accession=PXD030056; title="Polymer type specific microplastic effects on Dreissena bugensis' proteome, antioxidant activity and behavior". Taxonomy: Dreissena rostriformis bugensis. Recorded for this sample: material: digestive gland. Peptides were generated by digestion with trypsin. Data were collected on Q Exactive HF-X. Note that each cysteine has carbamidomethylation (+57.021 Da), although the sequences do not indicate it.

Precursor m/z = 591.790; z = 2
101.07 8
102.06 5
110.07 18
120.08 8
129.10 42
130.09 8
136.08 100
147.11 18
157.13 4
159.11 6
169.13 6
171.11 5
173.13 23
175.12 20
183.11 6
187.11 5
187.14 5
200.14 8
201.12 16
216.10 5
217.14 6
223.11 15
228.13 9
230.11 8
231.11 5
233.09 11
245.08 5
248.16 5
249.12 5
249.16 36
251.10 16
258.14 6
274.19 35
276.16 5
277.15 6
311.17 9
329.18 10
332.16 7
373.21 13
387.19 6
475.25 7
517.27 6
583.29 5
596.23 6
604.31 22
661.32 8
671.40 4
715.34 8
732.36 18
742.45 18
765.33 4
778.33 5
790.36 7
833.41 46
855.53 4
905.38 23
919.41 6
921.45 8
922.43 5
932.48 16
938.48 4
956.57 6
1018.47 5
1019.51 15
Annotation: y1 175.12, y2 274.19, y5 604.31, y6 732.36, y7 833.41, y8 932.48, y9 1019.51, b2 251.10, y6-NH3 715.34, b2-H2O 233.09, b3-H2O 332.16, a2 223.11, internal SV-CO 159.11, internal VT-CO 173.13, internal VT-H2O 183.11, internal SV 187.11, internal VT 201.12, internal QS 216.10, internal TQ 230.11, internal VTQ-H2O 311.17, internal VTQ 329.18, immonium Q 101.07, immonium Y 136.08
Proposed sequence: YSVTQSQDVR 99%
Modified residues: none
Calculated monoisotopic mass: 1181.5677 Da
Backbone bonds with an ion: 7 of 9
Observed mass: 1181.565 Da